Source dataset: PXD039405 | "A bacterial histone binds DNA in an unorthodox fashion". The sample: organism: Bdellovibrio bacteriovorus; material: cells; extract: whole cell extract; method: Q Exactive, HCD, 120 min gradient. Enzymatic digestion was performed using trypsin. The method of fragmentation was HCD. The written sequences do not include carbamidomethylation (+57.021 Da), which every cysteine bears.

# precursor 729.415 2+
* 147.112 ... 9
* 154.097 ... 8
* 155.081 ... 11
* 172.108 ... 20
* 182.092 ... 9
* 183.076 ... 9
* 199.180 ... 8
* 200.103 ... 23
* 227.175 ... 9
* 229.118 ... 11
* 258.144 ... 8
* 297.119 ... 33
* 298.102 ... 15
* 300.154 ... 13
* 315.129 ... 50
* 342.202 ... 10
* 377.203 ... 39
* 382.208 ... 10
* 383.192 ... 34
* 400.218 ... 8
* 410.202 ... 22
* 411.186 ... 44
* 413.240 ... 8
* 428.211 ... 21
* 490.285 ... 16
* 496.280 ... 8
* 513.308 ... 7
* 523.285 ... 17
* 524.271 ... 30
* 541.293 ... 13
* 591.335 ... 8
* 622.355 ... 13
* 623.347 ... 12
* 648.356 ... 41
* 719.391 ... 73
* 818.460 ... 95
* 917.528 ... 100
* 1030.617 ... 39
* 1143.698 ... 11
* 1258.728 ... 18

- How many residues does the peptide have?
  Its length is 14 residues.

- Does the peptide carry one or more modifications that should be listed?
  No, none.

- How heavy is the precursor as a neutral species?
  Take the m/z, subtract 1.00728, multiply what remains by 2, and you get 1456.815 Da.

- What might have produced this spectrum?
  1. QADLLVVAGTITEK (prob. 0.99)

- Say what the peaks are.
  y1 (147.112) | a2 (172.108) | b2-H2O (182.092) | b2-NH3 (183.076) | LL-CO internal (199.180) | b2 (200.103) | LL internal (227.175) | DL internal (229.118) | y2-H2O (258.144) | b3-H2O (297.119) | b3-NH3 (298.102) | ADL internal (300.154) | b3 (315.129) | DLL internal (342.202) | y3 (377.203) | a4 (400.218) | b4-H2O (410.202) | b4-NH3 (411.186) | ADLL internal (413.240) | b4 (428.211) | y4 (490.285) | b5-H2O (523.285) | b5-NH3 (524.271) | b5 (541.293) | y5 (591.335) | b6-H2O (622.355) | b6-NH3 (623.347) | y6 (648.356) | y7 (719.391) | y8 (818.460) | y9 (917.528) | y10 (1030.617) | y11 (1143.698) | y12 (1258.728)

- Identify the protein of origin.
  NADH-quinone oxidoreductase subunit B (nuoB, Q6MIR4, Bdellovibrio bacteriovorus), residues 84 to 97.

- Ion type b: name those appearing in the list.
  b2, b3, b4 and b5.